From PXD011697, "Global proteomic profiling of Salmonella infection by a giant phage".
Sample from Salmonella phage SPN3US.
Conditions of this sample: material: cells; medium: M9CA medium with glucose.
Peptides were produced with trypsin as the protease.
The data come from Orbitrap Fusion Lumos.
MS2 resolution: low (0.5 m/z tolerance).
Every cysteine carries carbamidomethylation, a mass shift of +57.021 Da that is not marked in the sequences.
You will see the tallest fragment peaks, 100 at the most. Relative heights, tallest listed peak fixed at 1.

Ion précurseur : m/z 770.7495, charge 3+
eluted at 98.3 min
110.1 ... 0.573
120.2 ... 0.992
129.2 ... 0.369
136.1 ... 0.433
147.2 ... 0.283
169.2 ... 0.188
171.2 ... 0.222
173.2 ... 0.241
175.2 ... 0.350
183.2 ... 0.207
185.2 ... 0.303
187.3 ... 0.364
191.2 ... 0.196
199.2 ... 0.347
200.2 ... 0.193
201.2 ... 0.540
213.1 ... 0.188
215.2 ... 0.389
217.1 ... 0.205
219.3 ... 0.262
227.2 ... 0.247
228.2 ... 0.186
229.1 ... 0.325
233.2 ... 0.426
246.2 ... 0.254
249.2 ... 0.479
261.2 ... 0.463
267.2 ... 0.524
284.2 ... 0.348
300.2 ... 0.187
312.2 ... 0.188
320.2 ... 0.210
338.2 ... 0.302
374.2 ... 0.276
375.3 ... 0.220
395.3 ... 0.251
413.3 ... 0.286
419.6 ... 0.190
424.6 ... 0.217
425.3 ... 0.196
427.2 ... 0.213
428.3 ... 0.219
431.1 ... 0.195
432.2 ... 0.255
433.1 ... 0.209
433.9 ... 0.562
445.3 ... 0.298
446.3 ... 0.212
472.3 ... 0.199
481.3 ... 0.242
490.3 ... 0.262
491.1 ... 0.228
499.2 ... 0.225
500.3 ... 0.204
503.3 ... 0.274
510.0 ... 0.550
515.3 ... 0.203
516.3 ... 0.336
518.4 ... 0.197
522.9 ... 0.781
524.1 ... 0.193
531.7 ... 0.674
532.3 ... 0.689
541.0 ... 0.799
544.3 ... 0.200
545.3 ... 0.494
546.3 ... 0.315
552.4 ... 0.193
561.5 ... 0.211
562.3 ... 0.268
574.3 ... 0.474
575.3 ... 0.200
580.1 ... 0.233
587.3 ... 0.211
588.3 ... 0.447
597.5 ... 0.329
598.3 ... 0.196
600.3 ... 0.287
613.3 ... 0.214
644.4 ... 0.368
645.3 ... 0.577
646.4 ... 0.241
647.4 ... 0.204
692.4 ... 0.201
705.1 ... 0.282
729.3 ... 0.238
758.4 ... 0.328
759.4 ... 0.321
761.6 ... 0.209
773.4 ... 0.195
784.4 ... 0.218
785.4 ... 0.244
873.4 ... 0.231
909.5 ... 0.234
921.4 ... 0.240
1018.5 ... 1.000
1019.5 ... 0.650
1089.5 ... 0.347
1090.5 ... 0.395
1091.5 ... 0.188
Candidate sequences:
1. EHALFMHLTLVPYLAAAGEVK, 99%
Molecular formula: C108H168N26O28S
Calculated monoisotopic mass: 2309.2242 Da
Error: +1.1 ppm
Intensity explained: 34%
Cleavages seen: 16 of 20
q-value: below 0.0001
Observed mass: 2309.227 Da
Residues whose order the peaks leave open: E1-H2, L4-M6, G18-E19
Interpreted peaks: Imm-H = 110.1 | Imm-F = 120.2 | y1-H2O = 129.2 | Imm-Y = 136.1 | y1 = 147.2 | y2 = 246.2 | b2 = 267.2 | b3-H2O = 320.2 | b3 = 338.2 | y4 = 432.2 | b7++ = 433.9 | b8++ = 490.3 | y5 = 503.3 | y10++ = 510.0 | b9++ = 541.0 | y6 = 574.3 | y6 M+1 = 575.3 | b10++ = 597.5 | y7 = 645.3 | y7 M+1 = 646.4 | b6 = 729.3 | y8 = 758.4 | y9 = 921.4 | y10 = 1018.5 | y10 M+1 = 1019.5